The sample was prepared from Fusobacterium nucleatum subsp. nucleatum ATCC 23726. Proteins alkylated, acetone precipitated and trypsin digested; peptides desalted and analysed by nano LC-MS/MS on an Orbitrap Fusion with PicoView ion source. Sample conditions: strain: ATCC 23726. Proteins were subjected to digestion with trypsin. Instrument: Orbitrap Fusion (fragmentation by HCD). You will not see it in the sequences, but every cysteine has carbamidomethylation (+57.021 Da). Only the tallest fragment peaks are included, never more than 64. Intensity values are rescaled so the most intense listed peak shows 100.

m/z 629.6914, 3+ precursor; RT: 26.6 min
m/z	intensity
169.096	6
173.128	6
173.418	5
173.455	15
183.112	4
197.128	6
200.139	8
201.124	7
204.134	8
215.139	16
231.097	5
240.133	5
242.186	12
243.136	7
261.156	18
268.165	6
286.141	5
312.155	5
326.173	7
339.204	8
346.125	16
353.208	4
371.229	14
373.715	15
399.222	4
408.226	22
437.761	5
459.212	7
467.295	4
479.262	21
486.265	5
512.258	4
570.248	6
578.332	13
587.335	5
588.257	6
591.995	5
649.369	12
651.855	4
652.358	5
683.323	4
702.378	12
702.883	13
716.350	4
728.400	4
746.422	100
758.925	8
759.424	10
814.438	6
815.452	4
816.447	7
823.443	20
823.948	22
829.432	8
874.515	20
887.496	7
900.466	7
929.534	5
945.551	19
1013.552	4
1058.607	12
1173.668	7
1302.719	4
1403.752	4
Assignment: LKELTEDLAKPAVAFGGK [50%]; alternatively LKELTEDIAKPAVAFGGK [50%]
Measured neutral mass: 1886.052 Da
Fragment ions for the leading candidate:
internal PA 169.096
internal LT-H2O 197.128
internal AK 200.139
y2 204.134
internal LT 215.139
internal TE 231.097
y5++ 240.133
b2 242.186
internal EL 243.136
y3 261.156
internal PAV 268.165
internal PAVA 339.204
internal TED 346.125
b3 371.229
y8++ 373.715
y4 408.226
y9++ 437.761
internal LTED 459.212
y5 479.262
y6 578.332
y12++ 587.335
y17+++ 591.995
y7 649.369
y13++ 651.855
y13++ isotope 652.358
y14++ 702.378
y14++ isotope 702.883
y8 746.422
y15++ 758.925
y15++ isotope 759.424
y16-H2O++ 814.438
y16++ 823.443
y16++ isotope 823.948
b7 829.432
y9 874.515
y17++ 887.496
y10 945.551
b9 1013.552
y12 1173.668
y13 1302.719
y14 1403.752